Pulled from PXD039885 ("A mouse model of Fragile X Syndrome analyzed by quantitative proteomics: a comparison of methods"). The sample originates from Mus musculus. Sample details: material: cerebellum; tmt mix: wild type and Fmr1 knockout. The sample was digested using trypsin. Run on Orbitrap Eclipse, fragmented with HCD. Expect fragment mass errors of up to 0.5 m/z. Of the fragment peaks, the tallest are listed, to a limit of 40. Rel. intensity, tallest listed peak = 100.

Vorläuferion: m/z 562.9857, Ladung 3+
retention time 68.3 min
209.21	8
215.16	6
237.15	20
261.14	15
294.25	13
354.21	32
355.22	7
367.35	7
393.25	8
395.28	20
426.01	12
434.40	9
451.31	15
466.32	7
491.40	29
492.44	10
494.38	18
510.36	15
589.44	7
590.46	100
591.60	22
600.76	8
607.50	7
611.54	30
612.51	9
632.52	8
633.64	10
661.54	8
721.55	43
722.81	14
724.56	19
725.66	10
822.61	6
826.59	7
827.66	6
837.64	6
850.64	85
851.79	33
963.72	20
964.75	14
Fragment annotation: 354.21 y_3, 355.22 y_3 iso1, 426.01 b_5++, 434.40 b_1, 491.40 b_2, 510.36 y_5, 589.44 b_8++, 590.46 b_3, 591.60 b_3 iso1, 611.54 y_6, 612.51 y_6 iso1, 721.55 b_4, 724.56 y_7, 725.66 y_7 iso1, 822.61 a_5, 837.64 y_8, 850.64 b_5, 851.79 b_5 iso1, 963.72 b_6, 964.75 b_6 iso1
Ranked matches:
1. (tmtpro)-EGVMELLTGVHVV (99%)
Mods: a TMTpro tag on the N-terminus | Formula: C69[13C]7H128N16[15N]2O22S | Monoisotopic mass: 1685.9347 Da | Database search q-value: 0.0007 | Residues the ladder does not order: G9-V10, H11-V13